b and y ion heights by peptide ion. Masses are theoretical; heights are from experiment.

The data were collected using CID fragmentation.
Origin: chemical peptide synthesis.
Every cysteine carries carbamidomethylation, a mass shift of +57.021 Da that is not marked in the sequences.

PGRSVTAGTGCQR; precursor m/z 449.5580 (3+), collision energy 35
• 249.145 — 9 [b5++]
• 260.618 — 9 [y4++]
• 299.669 — 17 [b6++]
• 303.178 — 9 [y2]
• 311.183 — 22 [b3]
• 335.188 — 22 [b7++]
• 339.653 — 13 [y6++]
• 363.698 — 13 [b8++]
• 414.222 — 26 [b9++]
• 425.695 — 9 [y8++]
• 442.733 — 9 [b10++]
• 463.208 — 17 [y3]
• 497.283 — 9 [b5]
• 520.230 — 100 [y4]
• 522.748 — 4 [b11++]
• 598.331 — 9 [b6]
• 621.277 — 13 [y5]
• 625.307 — 9 [y12++]
• 669.368 — 22 [b7]
• 678.299 — 22 [y6]
• 726.389 — 13 [b8]
• 749.336 — 4 [y7]

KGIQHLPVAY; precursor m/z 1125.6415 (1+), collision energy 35
• 427.266 — 2 [b4]
• 449.239 — 2 [y4]
• 562.324 — 1 [y5]
• 564.325 — 8 [b5]
• 677.409 — 100 [b6]
• 699.382 — 4 [y6]
• 774.462 — 2 [b7]
• 873.531 — 16 [b8]
• 940.525 — 1 [y8]
• 944.568 — 41 [b9]
• 997.547 — 8 [y9]

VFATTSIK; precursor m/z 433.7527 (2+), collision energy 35
• 247.144 — 34 [b2]
• 318.181 — 5 [b3]
• 384.219 — 2 [y7++]
• 448.277 — 2 [y4]
• 549.324 — 9 [y5]
• 620.361 — 100 [y6]
• 767.430 — 9 [y7]

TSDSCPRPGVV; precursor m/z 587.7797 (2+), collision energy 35
• 189.087 — 4 [b2]
• 304.114 — 4 [b3]
• 371.229 — 24 [y4]
• 391.146 — 6 [b4]
• 392.710 — 2 [y7++]
• 402.669 — 3 [b7++]
• 479.706 — 3 [b9++]
• 493.740 — 10 [y9++]
• 527.330 — 6 [y5]
• 529.240 — 67 [b10++]
• 537.256 — 8 [y10++]
• 551.177 — 34 [b5]
• 624.383 — 100 [y6]
• 648.229 — 1 [b6]
• 784.413 — 19 [y7]
• 804.331 — 34 [b7]
• 871.445 — 17 [y8]
• 986.472 — 21 [y9]
• 1057.473 — 2 [b10]

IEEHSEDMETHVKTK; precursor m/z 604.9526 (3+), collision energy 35
• 243.134 — 22 [b2]
• 248.160 — 8 [y2]
• 306.695 — 5 [y5++]
• 357.219 — 14 [y6++]
• 372.177 — 8 [b3]
• 376.255 — 10 [y3]
• 420.672 — 3 [b7++]
• 421.740 — 3 [y7++]
• 475.324 — 20 [y4]
• 486.192 — 3 [b8++]
• 487.260 — 80 [y8++]
• 509.235 — 23 [b4]
• 544.774 — 8 [y9++]
• 550.714 — 6 [b9++]
• 596.267 — 94 [b5]
• 612.383 — 8 [y5]
• 652.811 — 44 [y11++]
• 669.767 — 22 [b11++]
• 713.430 — 29 [y6]
• 719.301 — 19 [b12++]
• 721.341 — 59 [y12++]
• 725.310 — 5 [b6]
• 783.349 — 30 [b13++]
• 785.862 — 100 [y13++]
• 833.872 — 11 [b14++]
• 840.337 — 53 [b7]
• 842.473 — 38 [y7]
• 850.383 — 37 [y14++]
• 971.378 — 6 [b8]
• 973.514 — 3 [y8]
• 1100.420 — 11 [b9]
• 1201.468 — 4 [b10]

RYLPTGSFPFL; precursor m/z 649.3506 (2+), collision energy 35
• 279.170 — 4 [y2]
• 320.172 — 1 [b2]
• 376.223 — 62 [y3]
• 433.256 — 27 [b3]
• 461.743 — 1 [b8++]
• 510.269 — 20 [b9++]
• 523.292 — 17 [y4]
• 583.803 — 25 [b10++]
• 631.356 — 12 [b5]
• 667.345 — 2 [y6]
• 688.378 — 2 [b6]
• 775.410 — 16 [b7]
• 865.445 — 23 [y8]
• 922.478 — 100 [b8]
• 1166.599 — 2 [b10]